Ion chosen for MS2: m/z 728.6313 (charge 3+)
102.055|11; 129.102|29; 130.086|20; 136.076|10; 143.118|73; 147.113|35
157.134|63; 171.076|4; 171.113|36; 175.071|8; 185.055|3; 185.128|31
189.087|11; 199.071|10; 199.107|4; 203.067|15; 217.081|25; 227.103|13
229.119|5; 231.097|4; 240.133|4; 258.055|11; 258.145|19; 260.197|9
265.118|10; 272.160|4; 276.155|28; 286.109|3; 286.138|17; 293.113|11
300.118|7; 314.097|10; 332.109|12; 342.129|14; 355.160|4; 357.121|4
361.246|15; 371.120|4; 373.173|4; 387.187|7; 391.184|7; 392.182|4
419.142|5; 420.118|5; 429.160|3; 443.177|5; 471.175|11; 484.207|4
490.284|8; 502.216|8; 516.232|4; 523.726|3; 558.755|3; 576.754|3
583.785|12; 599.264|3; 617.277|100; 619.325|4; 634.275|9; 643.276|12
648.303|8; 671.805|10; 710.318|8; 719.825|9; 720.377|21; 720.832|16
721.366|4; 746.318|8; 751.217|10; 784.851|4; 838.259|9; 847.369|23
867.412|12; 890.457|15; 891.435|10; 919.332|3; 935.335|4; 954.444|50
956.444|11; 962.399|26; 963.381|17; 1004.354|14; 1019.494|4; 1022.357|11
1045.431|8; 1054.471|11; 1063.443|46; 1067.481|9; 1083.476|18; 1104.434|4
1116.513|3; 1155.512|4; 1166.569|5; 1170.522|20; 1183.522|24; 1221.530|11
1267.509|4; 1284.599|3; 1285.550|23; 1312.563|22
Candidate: AISEDSGC[Carbamidomethyl]DSVTDTEPEDEK, 99%
Modified residues: carbamidomethylation on C8 | Elemental formula: C85H134N22O43S | Backbone bonds with an ion: 12 of 19 | Residues whose order the peaks leave open: A1-I2, E4-D5, S6-D9, S10-V11, P16-E17
Assigned peaks: 617.277 [y5], 157.134 [a2], 1063.443 [y9], 147.113 [y1], 185.128 [b2], 129.102 [y1-H2O], 276.155 [y2], 962.399 [y8], 847.369 [y7], 130.086 [y1-NH3], 258.145 [y2-H2O], 1004.354 [b10-H2O], 342.129 [internal PED], 332.109 [internal SED], 471.175 [internal EPED], 102.055 [Imm-E], 314.097 [internal SED-H2O], 502.216 [y4-H2O], 746.318 [y6], 1045.431 [y9-H2O], 391.184 [y3], 443.177 [internal DTEP], 419.142 [internal SEDS], 420.118 [internal DSGC[Carbamidomethyl]], 935.335 [b9], 516.232 [b5], 373.173 [y3-H2O], 272.160 [b3], 599.264 [y5-H2O]

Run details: Origin (species): Homo sapiens. Sample details: method: Q Exactive, LC-MS/MS. Enzyme used for proteolysis: trypsin. MS2 fragmentation method: HCD.